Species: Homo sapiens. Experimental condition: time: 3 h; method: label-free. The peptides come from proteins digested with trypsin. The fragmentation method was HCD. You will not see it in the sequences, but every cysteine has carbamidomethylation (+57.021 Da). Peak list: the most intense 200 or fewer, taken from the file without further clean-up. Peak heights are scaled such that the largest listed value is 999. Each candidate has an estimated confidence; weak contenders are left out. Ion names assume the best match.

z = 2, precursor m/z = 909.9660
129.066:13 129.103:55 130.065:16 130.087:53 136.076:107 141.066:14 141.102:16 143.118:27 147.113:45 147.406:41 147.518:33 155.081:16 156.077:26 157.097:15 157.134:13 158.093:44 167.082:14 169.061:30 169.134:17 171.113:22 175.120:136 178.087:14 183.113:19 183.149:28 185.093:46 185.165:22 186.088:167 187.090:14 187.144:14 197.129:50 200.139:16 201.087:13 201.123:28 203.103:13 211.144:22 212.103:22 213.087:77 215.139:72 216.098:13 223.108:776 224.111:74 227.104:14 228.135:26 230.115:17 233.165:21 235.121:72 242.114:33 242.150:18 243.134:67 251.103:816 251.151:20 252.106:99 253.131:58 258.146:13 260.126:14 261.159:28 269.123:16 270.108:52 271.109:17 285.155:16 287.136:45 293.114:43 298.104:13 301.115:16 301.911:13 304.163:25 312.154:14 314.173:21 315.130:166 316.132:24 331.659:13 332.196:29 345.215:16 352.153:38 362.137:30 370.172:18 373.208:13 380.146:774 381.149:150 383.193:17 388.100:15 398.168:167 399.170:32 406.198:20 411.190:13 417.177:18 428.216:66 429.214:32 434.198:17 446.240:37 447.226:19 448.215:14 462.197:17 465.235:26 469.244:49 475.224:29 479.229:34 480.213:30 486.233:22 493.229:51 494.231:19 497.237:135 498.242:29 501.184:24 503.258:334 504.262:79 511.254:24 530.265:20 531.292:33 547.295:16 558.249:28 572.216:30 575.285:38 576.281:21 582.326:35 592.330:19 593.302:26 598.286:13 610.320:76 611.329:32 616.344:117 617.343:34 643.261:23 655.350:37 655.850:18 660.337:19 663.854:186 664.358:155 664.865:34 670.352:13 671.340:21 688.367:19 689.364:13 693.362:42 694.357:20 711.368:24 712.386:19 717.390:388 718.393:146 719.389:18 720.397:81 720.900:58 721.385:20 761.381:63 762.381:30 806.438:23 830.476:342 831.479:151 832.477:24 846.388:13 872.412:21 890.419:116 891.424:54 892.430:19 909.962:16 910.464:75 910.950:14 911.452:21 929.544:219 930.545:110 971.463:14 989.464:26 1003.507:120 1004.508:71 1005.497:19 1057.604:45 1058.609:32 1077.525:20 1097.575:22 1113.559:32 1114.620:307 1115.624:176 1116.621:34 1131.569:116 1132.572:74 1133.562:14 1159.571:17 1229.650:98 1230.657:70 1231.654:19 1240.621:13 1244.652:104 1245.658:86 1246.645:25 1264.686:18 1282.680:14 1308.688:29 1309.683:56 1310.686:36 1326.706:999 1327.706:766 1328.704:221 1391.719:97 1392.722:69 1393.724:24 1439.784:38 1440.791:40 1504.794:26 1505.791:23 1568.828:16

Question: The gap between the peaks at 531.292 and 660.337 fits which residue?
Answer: The two peaks differ by 129.045; this matches glutamate (E), residue mass 129.043.

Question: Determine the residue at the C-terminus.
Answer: Arginine, written R.

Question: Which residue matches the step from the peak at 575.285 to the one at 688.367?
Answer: Delta = 113.082; match: leucine or isoleucine (L/I) (residue mass 113.084).

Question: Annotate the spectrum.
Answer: 175.120 (y_1); 304.163 (y_2); 531.292 (y_4); 660.337 (y_5); 761.381 (y_6); 890.419 (y_7); 1003.507 (y_8); 1131.569 (y_9); 1244.652 (y_10); 1391.719 (y_11); 1504.794 (y_12); 186.088 (b_2); 315.130 (b_3); 428.216 (b_4); 575.285 (b_5); 688.367 (b_6); 872.412 (y_7-18); 1113.559 (y_9-18); 169.061 (b_2-17); 298.104 (b_3-17); 411.190 (b_4-17); 670.352 (b_6-18); 671.340 (b_6-17); 158.093 (a_2); 287.136 (a_3); 909.962 (precursor^2+); 187.090 (b_2 isotope); 316.132 (b_3 isotope); 689.364 (b_6 isotope); 762.381 (y_6 isotope); 891.424 (y_7 isotope); 892.430 (y_7 2nd isotope); 1004.508 (y_8 isotope); 1132.572 (y_9 isotope); 1245.658 (y_10 isotope); 1392.722 (y_11 isotope); 1393.724 (y_11 2nd isotope); 1505.791 (y_12 isotope)

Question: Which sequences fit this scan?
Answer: NAELFLQLETEQVER, secure, 99%

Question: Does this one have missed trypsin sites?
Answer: No missed cleavages.

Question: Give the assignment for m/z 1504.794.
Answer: The peak at m/z 1504.794 is the ion y_12, which here means the last 12 residues (LFLQLETEQVER), charge 1+.

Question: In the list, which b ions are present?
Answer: b2, b3, b4, b5 and b6.

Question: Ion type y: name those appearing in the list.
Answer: y1, y2, y4, y5, y6, y7, y8, y9, y10, y11 and y12.